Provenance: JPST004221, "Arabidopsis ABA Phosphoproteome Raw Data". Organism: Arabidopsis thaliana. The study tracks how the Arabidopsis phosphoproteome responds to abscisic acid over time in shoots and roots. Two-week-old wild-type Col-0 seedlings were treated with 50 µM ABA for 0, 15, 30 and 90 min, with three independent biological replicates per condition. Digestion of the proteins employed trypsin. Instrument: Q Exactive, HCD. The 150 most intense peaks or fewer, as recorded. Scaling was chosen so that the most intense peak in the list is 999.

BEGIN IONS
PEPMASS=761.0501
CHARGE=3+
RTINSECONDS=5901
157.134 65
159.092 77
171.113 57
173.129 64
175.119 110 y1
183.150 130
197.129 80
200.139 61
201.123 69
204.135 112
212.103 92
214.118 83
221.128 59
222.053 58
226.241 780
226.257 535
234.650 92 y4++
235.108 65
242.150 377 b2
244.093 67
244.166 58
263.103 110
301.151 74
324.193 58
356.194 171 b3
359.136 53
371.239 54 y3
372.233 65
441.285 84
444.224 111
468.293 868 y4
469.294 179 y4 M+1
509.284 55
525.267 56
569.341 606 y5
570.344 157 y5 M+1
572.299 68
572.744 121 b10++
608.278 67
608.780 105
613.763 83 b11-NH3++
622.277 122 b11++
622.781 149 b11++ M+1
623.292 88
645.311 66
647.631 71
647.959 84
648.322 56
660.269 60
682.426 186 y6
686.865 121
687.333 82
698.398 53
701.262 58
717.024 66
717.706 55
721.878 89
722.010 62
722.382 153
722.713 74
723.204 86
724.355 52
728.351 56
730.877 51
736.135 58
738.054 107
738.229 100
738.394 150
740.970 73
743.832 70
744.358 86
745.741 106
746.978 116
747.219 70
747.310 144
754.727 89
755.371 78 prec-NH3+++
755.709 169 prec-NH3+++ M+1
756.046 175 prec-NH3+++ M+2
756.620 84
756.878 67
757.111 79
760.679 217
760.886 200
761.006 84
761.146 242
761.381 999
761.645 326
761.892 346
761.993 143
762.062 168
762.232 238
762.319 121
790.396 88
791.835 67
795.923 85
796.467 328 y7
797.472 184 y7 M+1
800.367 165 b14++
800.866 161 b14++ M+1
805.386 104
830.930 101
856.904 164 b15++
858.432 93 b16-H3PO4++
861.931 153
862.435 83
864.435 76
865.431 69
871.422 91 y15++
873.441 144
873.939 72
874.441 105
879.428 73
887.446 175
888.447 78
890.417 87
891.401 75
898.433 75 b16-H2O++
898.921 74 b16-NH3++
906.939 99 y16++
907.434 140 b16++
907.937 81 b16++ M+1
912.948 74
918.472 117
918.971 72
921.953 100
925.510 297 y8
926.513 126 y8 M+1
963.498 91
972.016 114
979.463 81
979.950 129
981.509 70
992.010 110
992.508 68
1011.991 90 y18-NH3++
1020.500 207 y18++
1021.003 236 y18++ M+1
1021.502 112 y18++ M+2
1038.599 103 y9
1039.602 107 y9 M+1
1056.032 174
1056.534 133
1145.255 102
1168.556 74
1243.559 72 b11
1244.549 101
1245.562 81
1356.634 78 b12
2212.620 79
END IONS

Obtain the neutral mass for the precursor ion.
2280.128 Da = 3 × (m/z − 1.00728).

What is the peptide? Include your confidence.
1. LQNLAGQHS(+79.97)DVLENLTPPVR, very high, 99%

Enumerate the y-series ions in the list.
y1, y3, y4, y5, y6, y7, y8, y9, y15, y16 and y18.

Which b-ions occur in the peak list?
b2, b3, b10, b11, b12, b14, b15 and b16.

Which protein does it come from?
Nucleosome assembly protein 1;2 (NAP1;2, Q9ZUP3), residues 33 to 52 (not unique: other genes encoding it, 3).

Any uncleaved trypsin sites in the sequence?
No missed cleavages.